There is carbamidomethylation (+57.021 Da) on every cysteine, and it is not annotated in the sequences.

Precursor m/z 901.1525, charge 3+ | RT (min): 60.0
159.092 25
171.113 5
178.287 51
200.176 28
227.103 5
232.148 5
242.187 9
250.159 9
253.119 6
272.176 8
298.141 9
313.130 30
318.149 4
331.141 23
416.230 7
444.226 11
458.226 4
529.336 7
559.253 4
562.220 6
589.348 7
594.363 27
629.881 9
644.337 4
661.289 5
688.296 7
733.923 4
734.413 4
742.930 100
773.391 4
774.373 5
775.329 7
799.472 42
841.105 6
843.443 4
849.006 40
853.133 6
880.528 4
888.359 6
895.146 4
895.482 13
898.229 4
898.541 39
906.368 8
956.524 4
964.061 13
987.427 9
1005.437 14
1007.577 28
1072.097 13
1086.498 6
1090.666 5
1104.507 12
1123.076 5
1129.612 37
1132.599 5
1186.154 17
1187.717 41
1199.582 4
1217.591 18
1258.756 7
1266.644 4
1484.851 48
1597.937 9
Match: GSWIDESMVVLPEAPPLHTLPLATK
Probability correct: 0.99
Chemical formula: C124H197N29O36S
Calculated monoisotopic mass: 2700.4197 Da
Precursor error: +5.9 ppm
Backbone bonds with an ion: 15 of 24
Protein match: Galactarate dehydratase (L-threo-forming) (garD, P39829)
Species: Escherichia coli
Observed mass: 2700.436 Da
Residues the ladder does not order: G1-S2, P12-E13, P16-L17, H18-L20, P21-K25
Peak labels:
159.092 25 immonium W
171.113 5 n/a
178.287 51 n/a
200.176 28 n/a
227.103 5 internal PE
232.148 5 n/a
242.187 9 n/a
250.159 9 n/a
253.119 6 n/a
272.176 8 n/a
298.141 9 internal PEA
313.130 30 b3-H2O
318.149 4 internal SMV
331.141 23 b3
416.230 7 a4
444.226 11 b4
458.226 4 n/a
529.336 7 y5
559.253 4 b5
562.220 6 n/a
589.348 7 n/a
594.363 27 y11^2
629.881 9 y12^2
644.337 4 n/a
661.289 5 n/a
688.296 7 b6
733.923 4 y14-H2O^2
734.413 4 y14-NH3^2
742.930 100 y14^2
773.391 4 n/a
774.373 5 n/a
775.329 7 b7
799.472 42 y15^2
841.105 6 n/a
843.443 4 n/a
849.006 40 y16^2
853.133 6 y23^3
880.528 4 y8
888.359 6 b8-H2O
895.146 4 precursor-H2O^3
895.482 13 precursor-NH3^3
898.229 4 n/a
898.541 39 y17^2
906.368 8 b8
956.524 4 n/a
964.061 13 y18^2
987.427 9 b9-H2O
1005.437 14 b9
1007.577 28 y19^2
1072.097 13 y20^2
1086.498 6 b10-H2O
1090.666 5 y10
1104.507 12 b10
1123.076 5 n/a
1129.612 37 y21^2
1132.599 5 n/a
1186.154 17 y22^2
1187.717 41 y11
1199.582 4 b11-H2O
1217.591 18 b11
1258.756 7 y12
1266.644 4 n/a
1484.851 48 y14
1597.937 9 y15

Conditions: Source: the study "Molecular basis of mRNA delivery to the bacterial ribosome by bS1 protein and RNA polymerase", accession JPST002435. Taxon: Escherichia coli. Sample conditions: fraction: peptide SEC fraction 6. The peptides come from proteins digested with trypsin. Which instrument and fragmentation? Orbitrap Fusion Lumos and HCD.